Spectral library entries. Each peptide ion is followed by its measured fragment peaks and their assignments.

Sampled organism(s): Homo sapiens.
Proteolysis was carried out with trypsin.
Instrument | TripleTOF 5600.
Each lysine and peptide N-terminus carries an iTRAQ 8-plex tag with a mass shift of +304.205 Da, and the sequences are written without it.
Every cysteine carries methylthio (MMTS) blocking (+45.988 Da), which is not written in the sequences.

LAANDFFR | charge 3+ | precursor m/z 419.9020
```text
141.0964	52
143.1020	35
145.1062	35
147.1134	28
149.1184	21
153.1080	42
159.0913	41
163.1068	17
175.1237	28
190.1012	21
201.1821	63
203.1865	28
219.1942	31
235.1044	14
267.1470	14
304.2246	39
305.2122	53 <intact tag>
322.1983	14
418.2982	100 <b1>
442.2614	14
451.3174	79
452.2856	35
469.2471	22 <y3>
489.3292	25 <b2>
509.2938	16
547.3560	24
564.4026	10
588.3861	10
666.4227	9
681.2991	10 <y5-NH3>
681.4485	7
694.4176	17
695.3887	17
696.3394	7
698.3386	10 <y5>
735.3484	7
761.3909	7
769.3528	7 <y6>
1001.5471	3
1124.7587	3
1130.5552	3
1258.6914	4
```
Confidence in the match: fairly high

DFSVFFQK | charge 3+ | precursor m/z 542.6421
```text
103.0574	12
104.0547	14
139.0886	9
141.0977	17
143.1035	22
145.1091	28
147.1086	13
158.0957	12
159.1007	13
161.1107	12
162.1037	8
165.1075	12
175.1215	16
188.1108	9
201.1858	79
203.1848	20
205.1922	11
219.1971	47
221.1955	11
267.1495	17 <int(FF-CO)>
271.1104	8
295.1438	8 <int(FF)>
305.2118	24 <intact tag>
330.1447	13
344.1683	11
347.1700	11
374.2368	7
392.2390	7 <a1>
393.2383	7
404.2740	15
418.3083	16
420.2380	83 <b1>
448.2215	28
451.3180	94 <y1>
505.1328	11
505.3306	28
507.1280	12
517.3737	11
539.3120	16 <a2>
561.3057	19
561.3602	11
561.3630	8 <y2-H2O>
562.3532	46 <y2-NH3>
564.3972	8
567.3112	33 <b2>
576.3636	38
579.3835	25 <y2>
619.3911	8
626.3540	11 <a3>
636.3322	77 <b3-H2O>
654.3369	100 <b3>
660.3626	17
691.4064	10
707.3719	8
707.4292	8
725.4038	19
726.3827	9
726.4443	20 <y3>
735.4094	34 <b4-H2O>
736.3792	11
753.4085	56 <b4>
782.4559	22
791.3999	12
792.4302	6
799.4417	7
836.4643	16
837.4559	18
900.4797	22 <b5>
901.4411	16
920.4479	9
921.4730	4
940.5178	3
941.5240	4
942.5844	4
967.5049	7
968.4966	2
992.5349	3
1010.4885	3
1020.5074	3
1048.5592	4
1388.7104	1
1439.9417	1
1497.1316	1
1500.8802	1
1507.7395	1
1522.2131	1
```
Confidence in the match: high

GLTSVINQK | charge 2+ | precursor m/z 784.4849
```text
143.1023	4
145.0984	4
147.1125	4
201.1815	10
203.1847	5
205.1908	3
219.1958	10
221.1918	3
223.2060	5
229.1267	2
288.2124	2
305.2026	2
362.2391	5 <b1>
388.2501	2
417.2361	2
425.1830	1
434.2199	1
451.3134	6 <y1>
475.3307	8
558.3442	2 <b3-H2O>
561.3516	3
566.2956	2
576.3704	3 <b3>
635.4172	2
645.3893	5 <b4-H2O>
663.3906	3 <b4>
693.4221	3 <y3>
694.4509	2
719.4300	3
734.4665	3 <a5>
744.4570	8 <b5-H2O>
752.9241	3
762.4716	4 <b5>
775.8986	3
806.4952	3 <y4>
875.5051	3
875.5730	3
876.5482	1
902.5446	2
903.5172	1
905.5803	1 <y5>
989.5815	4 <b7>
992.6000	2 <y6>
1007.6191	1
1025.5580	1
1093.6312	4 <y7>
1117.6055	1
1134.6367	2
1162.5570	6
1206.7516	1 <y8>
1246.7346	2
1246.8610	1
1262.6288	2
1263.7500	15
1264.8146	2
1345.7357	1
1349.7700	2
1408.8206	1
1419.8582	2
1423.8734	1
1426.6255	1
1567.9594	100 <prec>
```
Confidence in the match: high

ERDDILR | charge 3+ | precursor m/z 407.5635
```text
102.0461	4
110.0626	24
112.0782	20
128.0512	3
129.0852	3
130.0593	4
130.0869	6
132.0598	4
136.0662	10
138.6019	3
139.0760	5
140.0728	4
141.0845	12
143.0905	15
145.0915	15
147.0976	11
149.1067	3
153.0979	41
156.1034	10
157.0910	10
158.0817	19
159.0919	6
160.0816	3
161.1013	10
162.0871	5
163.0978	11
165.1084	5
166.0894	3
175.1086	73
183.1113	3
185.0482	3
185.0909	3
188.1418	9
190.1414	3
192.1486	3
199.1718	6
201.1158	5
201.1720	28
203.1747	10
205.1825	6
208.0950	3
209.0871	3
219.1872	14
221.1788	3
227.1003	3
227.1666	4
229.1111	4
231.0535	3
251.1045	4
255.1051	5
271.1697	16 <y2-NH3>
272.1270	3
288.1951	13 <y2>
301.1242	3
304.2198	6
304.6785	6
305.2017	10
317.1975	5
362.1953	3
370.1285	6
384.2507	3 <y3-NH3>
387.1578	6 <int(RDD)>
394.2199	5 <y6 2+>
401.2834	35 <y3>
410.2019	4
418.2893	11
434.2532	28 <b1>
450.2966	3
451.3112	12
499.2810	3 <y4-NH3>
516.1959	3
516.3182	18 <y4>
522.2952	3
523.7895	3 <b6 2+>
537.8112	3
538.3495	3
548.3644	7
590.3486	5 <b2>
596.3046	3
602.2313	3
613.3263	5 <y5-H2O>
631.3521	15
641.3187	3
656.4308	3
672.2977	3
678.3209	4
680.3369	3
688.3527	3 <b3-NH3>
705.3635	11 <b3>
748.4166	12
770.4370	3
802.3931	3 <b4-H2O>
820.4023	76 <b4>
820.4247	6
881.4543	4
899.4540	5
933.4829	6 <b5>
1018.5885	3
1076.5831	4
1220.6794	100 <prec>
```
Confidence in the match: fairly high

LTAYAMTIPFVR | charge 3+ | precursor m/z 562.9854
```text
104.0552	4 <Imm-M>
127.0893	6
130.0986	3
136.0770	56 <Imm-Y>
141.0998	5
143.1050	15
145.1117	9
147.1111	4
149.1173	3
153.1097	3
155.0813	6
158.0942	3 <y1-NH3>
161.1140	5
169.0951	3
171.1149	3
175.1212	18 <y1>
187.1427	6
199.1091	6
201.1843	21
203.1835	4
205.1008	3
207.1151	3 <int(AY-CO)>
215.0855	7
217.1341	21 <int(PF-CO)>
219.1512	7 <int(FV-CO)>
219.1921	11
227.1084	21
233.0983	4
235.1093	3 <int(AY)>
245.1289	22 <int(PF)>
246.1392	3
247.1438	5 <int(FV)>
257.1618	5 <y2-NH3>
267.1506	15
268.1682	3
274.1901	6 <y2>
286.1208	5 <int(AMT-H2O)>
290.1533	3
295.1452	17
304.1335	3 <int(AMT)>
305.2166	11
315.1315	3
316.1610	4
326.1705	5
344.1944	8 <int(PFV)>
349.1962	3
374.1759	3
390.2971	3 <a1>
392.1983	6
394.2121	5
404.2789	5
418.2963	21 <b1>
419.2773	3
421.2590	7 <y3>
451.3219	12
475.3200	6
476.2727	11
487.3168	4
496.2635	3
501.2847	18 <y4-NH3>
501.3421	11 <b2-H2O>
502.2598	3
502.3250	5
505.3305	3
506.2717	4
508.3405	28
511.2516	3
518.3126	100 <y4>
546.3452	6
561.3433	3
570.2813	3
572.3691	10 <b3-H2O>
573.3870	3
576.3638	8
582.2935	3
588.3678	3
589.3626	21
590.3774	40 <b3>
591.3658	6
631.3918	17 <y5>
655.3999	16
675.4368	8
681.3854	3
702.4438	10
709.3572	6
725.4397	6
732.4386	25 <y6>
752.4428	3
753.4354	24 <b4>
754.4543	3
815.5170	3
824.4830	23 <b5>
863.4909	10 <y7>
899.4116	9
934.5367	7
935.4656	4
955.5054	3 <b6>
1034.5298	4
1038.5581	9 <b7-H2O>
1097.5825	5 <y9>
```
Confidence in the match: fairly high

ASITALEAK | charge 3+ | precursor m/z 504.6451
```text
102.0569	5
104.0533	4
129.1039	4
139.0888	5
141.0958	8
143.1053	27
145.1046	29
147.0703	5
147.1118	14
149.1192	6
155.0868	4
157.0992	4
157.1352	5
159.1025	7
160.0879	4
161.1111	35
162.0964	7
163.1054	5
169.1345	7
173.0897	5
173.1277	4
175.0908	4
185.1283	4
188.1127	5
197.1262	5
201.1833	54
203.1873	15
205.1893	10
215.1352	10
219.1944	47
221.1948	12
223.2037	5
233.1308	4
243.1353	6
284.1587	4
304.2295	4
305.2117	10 <intact tag>
305.2128	26
308.1499	6
323.2251	7
330.6997	5
375.2470	4
376.2505	44 <b1>
381.1653	9
392.2454	4
394.1676	8
400.9856	29
404.2783	3
418.2927	12
419.2509	8
433.2677	5
434.2596	15
435.2855	4 <a2>
445.2671	22 <b2-H2O>
451.3174	100 <y1>
463.2807	55 <b2>
476.2690	6
517.3596	9
522.3503	62 <y2>
523.3607	15
532.3345	17
534.3432	7
547.3203	4
548.3689	6 <a3>
549.3643	5
552.3650	13
558.3621	9 <b3-H2O>
576.3553	20 <b3>
577.3677	4
580.3369	5
598.3452	7
619.4005	6
620.3735	7
631.4044	5
633.3831	14 <y3-H2O>
636.3293	9
643.3752	3
651.3936	26 <y3>
659.3997	17
659.4055	33 <b4-H2O>
677.4196	12 <b4>
678.4040	14
690.3737	16
704.4354	3
706.4272	3
720.4678	4
730.4250	9
730.4408	10 <b5-H2O>
731.4340	9
747.4559	6 <y4-NH3>
748.4554	25 <b5>
749.4510	28
760.4252	4
761.4537	5
764.4511	4
767.3819	4
768.3749	5
803.4435	6
861.5267	5 <b6>
862.5244	9
```
Confidence in the match: high